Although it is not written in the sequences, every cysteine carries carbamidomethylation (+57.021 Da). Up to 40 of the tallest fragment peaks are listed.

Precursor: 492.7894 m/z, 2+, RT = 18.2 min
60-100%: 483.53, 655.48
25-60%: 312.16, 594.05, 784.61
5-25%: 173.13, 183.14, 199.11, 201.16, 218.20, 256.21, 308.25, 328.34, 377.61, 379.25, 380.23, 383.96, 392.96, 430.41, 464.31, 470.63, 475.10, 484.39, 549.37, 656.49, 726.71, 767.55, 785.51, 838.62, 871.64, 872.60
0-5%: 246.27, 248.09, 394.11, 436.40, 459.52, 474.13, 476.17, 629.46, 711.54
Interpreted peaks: 655.48 y6, 483.53 parent-18^2+, 784.61 y7, 312.16 b3-18, 656.49 y6 13C, 201.16 b2, 183.14 b2-18, 392.96 y7^2+, 218.20 y2, 785.51 y7 13C, 871.64 y8, 767.55 b7, 383.96 y7-18^2+, 838.62 b8, 173.13 a2, 430.41 y4, 328.34 y6^2+, 872.60 y8 13C, 436.40 y8^2+
Assignment: LSEPQLVAK
Estimated confidence: 99%
Also possible: none in contention
Modified residues: none | Precursor mass error: -0.9 ppm | Explained intensity: 70% | Bonds covered: 6 of 8 | Protein: Uncharacterized protein (Tb11.02.2420, Q385T7) | Position in protein: 70-78 | Organism: Trypanosoma brucei | Observed mass: 983.564 Da | Residues the ladder does not order: P4-Q5, L6-V7

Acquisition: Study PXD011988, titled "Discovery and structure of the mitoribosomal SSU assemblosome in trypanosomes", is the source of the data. Taxonomy: Trypanosoma brucei brucei TREU927. Sample conditions: strain: TREU927; material: affinity-purified mitoribosomal small subunit assembly intermediate. The protease used was trypsin. Data acquired on LTQ Orbitrap Elite. Expect fragment mass errors of up to 0.5 m/z.